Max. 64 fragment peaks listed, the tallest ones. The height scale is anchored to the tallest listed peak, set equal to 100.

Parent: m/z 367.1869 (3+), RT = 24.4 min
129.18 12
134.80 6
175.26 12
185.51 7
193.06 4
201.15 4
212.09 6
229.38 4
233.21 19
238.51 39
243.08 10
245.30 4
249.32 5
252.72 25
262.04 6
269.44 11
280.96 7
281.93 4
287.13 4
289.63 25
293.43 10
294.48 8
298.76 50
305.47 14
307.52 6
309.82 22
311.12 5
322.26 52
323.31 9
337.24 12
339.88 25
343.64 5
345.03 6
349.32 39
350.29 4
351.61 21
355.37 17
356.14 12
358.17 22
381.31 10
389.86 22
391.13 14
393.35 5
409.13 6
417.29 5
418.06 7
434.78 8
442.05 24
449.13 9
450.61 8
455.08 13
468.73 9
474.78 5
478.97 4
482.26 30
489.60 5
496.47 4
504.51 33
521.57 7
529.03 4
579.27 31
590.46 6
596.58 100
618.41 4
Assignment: HVGPINC[+57.0215]FR (99%)
Mods: carbamidomethylation on C7; Intensity explained: 41%; Cleavages seen: 5 of 8; Measured neutral mass: 1098.539 Da
Assigned peaks: 175.26: y1, 252.72: b5^2, 298.76: y4^2, 309.82: b6^2, 322.26: y2, 355.37: y5^2, 389.86: b7^2, 391.13: b4, 482.26: y3, 504.51: b5, 596.58: y4, 618.41: b6

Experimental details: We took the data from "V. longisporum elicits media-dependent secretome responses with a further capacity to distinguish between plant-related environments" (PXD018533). The sample was obtained from Verticillium longisporum. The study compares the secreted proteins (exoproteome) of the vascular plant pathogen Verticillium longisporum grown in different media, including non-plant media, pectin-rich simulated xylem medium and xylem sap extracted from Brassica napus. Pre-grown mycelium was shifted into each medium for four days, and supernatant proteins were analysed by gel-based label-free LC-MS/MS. Sample details: strain: Vl43; material: culture supernatant (exoproteome); medium: simulated xylem medium; time: 4 days in test medium after 4 days pre-culture. Enzyme: trypsin. These are CID spectra acquired on LTQ Orbitrap Velos. Fragments were measured at unit resolution, so match them within 0.5 m/z.